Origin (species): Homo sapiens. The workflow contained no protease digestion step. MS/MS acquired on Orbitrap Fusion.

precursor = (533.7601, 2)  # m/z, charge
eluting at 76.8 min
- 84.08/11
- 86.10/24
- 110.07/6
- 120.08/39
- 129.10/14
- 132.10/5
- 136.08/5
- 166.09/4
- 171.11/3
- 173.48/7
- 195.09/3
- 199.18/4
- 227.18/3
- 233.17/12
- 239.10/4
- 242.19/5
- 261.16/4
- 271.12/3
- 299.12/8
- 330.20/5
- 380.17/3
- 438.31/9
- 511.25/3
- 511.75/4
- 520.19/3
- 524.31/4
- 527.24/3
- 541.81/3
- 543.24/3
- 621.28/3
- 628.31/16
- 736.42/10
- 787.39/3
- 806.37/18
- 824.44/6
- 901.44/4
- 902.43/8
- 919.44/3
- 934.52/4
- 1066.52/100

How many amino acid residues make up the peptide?
Number of residues: 9.

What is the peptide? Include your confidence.
1. FLGQHGFNF, probability 0.98

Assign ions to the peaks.
86.10 imm. L/I | 110.07 imm. H | 120.08 imm. F | 166.09 y(1) | 233.17 a(2) | 261.16 b(2) | 380.17 internal-GQHG | 621.28 y(5) | 787.39 b(7) | 806.37 y(7) | 901.44 b(8) | 902.43 y(8)-NH3 | 919.44 y(8) | 1066.52 precursor

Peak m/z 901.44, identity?
The identity of the m/z 901.44 peak is b(8): the first 8 residues (FLGQHGFN), charge 1+.

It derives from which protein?
YTH domain-containing family protein 2 (YTHDF2, Q9Y5A9), residues 116 to 124 (not unique: other genes encoding it, 1).

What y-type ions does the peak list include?
y1, y5, y7 and y8.

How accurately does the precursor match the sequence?
The calculated m/z equals 533.7589; accordingly, the error equals +2.3 ppm.